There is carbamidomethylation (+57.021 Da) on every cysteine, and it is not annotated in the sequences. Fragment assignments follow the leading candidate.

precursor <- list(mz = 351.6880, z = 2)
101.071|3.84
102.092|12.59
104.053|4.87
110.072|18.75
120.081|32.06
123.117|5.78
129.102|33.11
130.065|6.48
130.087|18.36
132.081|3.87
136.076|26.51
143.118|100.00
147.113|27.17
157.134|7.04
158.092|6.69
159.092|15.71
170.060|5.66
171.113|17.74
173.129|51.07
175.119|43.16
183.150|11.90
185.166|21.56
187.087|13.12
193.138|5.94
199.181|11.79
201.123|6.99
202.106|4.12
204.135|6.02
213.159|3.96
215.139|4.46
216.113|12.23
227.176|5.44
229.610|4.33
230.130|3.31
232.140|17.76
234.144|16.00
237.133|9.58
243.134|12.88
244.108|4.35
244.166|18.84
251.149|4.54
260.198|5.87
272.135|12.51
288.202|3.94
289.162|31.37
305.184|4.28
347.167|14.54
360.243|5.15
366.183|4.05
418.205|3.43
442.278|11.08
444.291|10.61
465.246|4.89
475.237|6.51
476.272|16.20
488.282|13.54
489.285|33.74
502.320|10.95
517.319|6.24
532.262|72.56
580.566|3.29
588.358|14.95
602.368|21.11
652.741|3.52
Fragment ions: 143.118: a2; 532.262: y5; 175.119: y1; 289.162: y3; 232.140: y2; 171.113: b2; 159.092: W immonium; 272.135: y3-NH3; 158.092: y1-NH3; 475.237: y4; 229.610: y4-NH3²⁺
Potential peptides:
  GLGWGGR, high, 99%
PTMs: none
Elemental formula: C31H47N11O8
Monoisotopic mass: 701.3609 Da
Mass error: +0.8 ppm
Bond coverage: 5 of 6
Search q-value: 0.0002

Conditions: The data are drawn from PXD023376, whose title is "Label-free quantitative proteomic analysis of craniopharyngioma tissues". Species of origin: Homo sapiens. The sample: material: tumor tissue; clinical group: papillary craniopharyngioma. The proteins were cleaved with trypsin. How were the spectra acquired? On Q Exactive Plus, using HCD.